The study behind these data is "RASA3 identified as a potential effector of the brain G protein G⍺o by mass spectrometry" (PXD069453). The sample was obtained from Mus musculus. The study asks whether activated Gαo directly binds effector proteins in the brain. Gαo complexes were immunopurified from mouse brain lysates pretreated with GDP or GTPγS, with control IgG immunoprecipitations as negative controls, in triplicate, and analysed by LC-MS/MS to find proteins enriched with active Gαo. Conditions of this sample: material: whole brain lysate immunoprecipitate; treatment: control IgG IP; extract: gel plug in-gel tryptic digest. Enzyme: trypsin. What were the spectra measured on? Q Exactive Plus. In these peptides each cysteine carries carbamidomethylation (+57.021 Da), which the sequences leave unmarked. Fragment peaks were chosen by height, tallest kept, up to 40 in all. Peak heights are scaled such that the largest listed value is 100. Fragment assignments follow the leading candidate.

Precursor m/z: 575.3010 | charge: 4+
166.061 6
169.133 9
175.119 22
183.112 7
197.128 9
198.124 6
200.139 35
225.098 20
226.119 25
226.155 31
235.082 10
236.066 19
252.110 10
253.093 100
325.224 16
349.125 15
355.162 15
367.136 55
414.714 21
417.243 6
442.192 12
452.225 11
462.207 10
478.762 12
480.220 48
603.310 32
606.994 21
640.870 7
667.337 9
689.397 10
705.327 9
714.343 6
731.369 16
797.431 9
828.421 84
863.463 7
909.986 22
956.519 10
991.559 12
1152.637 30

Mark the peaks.
175.12	y(1)
417.24	y(3)
603.31	y(5)
731.37	y(6)
828.42	y(7)
414.71	y(7)++
956.52	y(8)
478.76	y(8)++
1152.64	y(10)
640.87	y(11)++
689.40	y(12)++
797.43	y(14)++
909.99	y(16)++
606.99	y(16)+++
253.09	b(2)
367.14	b(3)
480.22	b(4)
705.33	b(6)
714.34	y(6)-NH3
235.08	b(2)-H2O
349.13	b(3)-H2O
462.21	b(4)-H2O
225.10	a(2)
452.23	a(4)
169.13	internal-PV-CO
197.13	internal-PV
198.12	internal-PQ-CO
226.12	internal-PQ
226.16	internal-PK
252.11	internal-HN
325.22	internal-KPV
355.16	internal-PQE
442.19	internal-PQES
667.34	internal-PQESPK

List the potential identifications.
DHNIPQESPKPVKPQGELER
P(correct): 99%